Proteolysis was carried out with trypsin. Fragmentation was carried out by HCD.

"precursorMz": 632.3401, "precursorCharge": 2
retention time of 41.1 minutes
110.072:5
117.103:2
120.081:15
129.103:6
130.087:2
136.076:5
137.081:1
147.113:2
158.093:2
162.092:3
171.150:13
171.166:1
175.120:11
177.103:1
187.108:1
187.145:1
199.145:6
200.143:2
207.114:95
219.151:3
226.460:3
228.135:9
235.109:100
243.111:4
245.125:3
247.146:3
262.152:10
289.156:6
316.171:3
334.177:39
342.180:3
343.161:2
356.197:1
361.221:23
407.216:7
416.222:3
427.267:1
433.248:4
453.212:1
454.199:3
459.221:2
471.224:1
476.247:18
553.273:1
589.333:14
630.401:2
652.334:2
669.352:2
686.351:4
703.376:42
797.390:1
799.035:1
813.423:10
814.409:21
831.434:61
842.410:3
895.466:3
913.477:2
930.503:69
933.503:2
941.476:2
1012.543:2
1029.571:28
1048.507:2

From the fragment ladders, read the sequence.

Taking the precursor at m/z 632.3401 with its charge of 2+, we get a neutral mass of 1262.666 Da.

The y series goes from the C-terminus, and its starting value is water plus a proton (19.018):
y1 175.120: +156.102 = R
y2 262.152: +87.032 = S
y3 361.221: +99.069 = V
y4 476.247: +115.026 = D
y5 589.333: +113.086 = L/I
y6 703.376: +114.043 = N
y7 831.434: +128.058 = Q
y8 930.503: +99.069 = V
y9 1029.571: +99.068 = V
How far from the last y ion to MH+? 234.10 = a gap that fits A + Y, or F + S, or H + P (order open)

The b-ion series, read from the N-terminus, with a start of 1.007 (one proton):
b2 235.109: +234.102 = a gap that fits A + Y, or F + S, or H + P (order open)
b3 334.177: +99.068 = V
b4 433.248: +99.071 = V

Combined: <gap 234.102>VVQNLDVSR. These steps give only the mass of each gap. I and L are not distinguished.

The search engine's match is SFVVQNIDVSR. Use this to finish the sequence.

234.102 Da is SF, whose residues add up to 234.100.
Total: 1262.662 Da calculated, 1262.666 Da from the precursor.

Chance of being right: 0.99
Peak labels:
120.081  imm(F)
158.093  y1-NH3
171.150  int(VV-CO)
175.120  y1
187.108  int(VS)
199.145  int(VV)
207.114  a2
219.151  int(FV-CO)
228.135  int(VQ)
235.109  b2
243.111  int(QN)
245.125  y2-NH3
247.146  int(FV)
262.152  y2
316.171  b3-H2O
334.177  b3
342.180  int(VQN)
343.161  int(NID)
356.197  int(QNI)
361.221  y3
407.216  y7-H2O²⁺
416.222  y7²⁺
433.248  b4
459.221  y4-NH3
471.224  int(QNID)
476.247  y4
589.333  y5
686.351  y6-NH3
703.376  y6
813.423  y7-H2O
814.409  y7-NH3
831.434  y7
913.477  y8-NH3
930.503  y8
1012.543  y9-NH3
1029.571  y9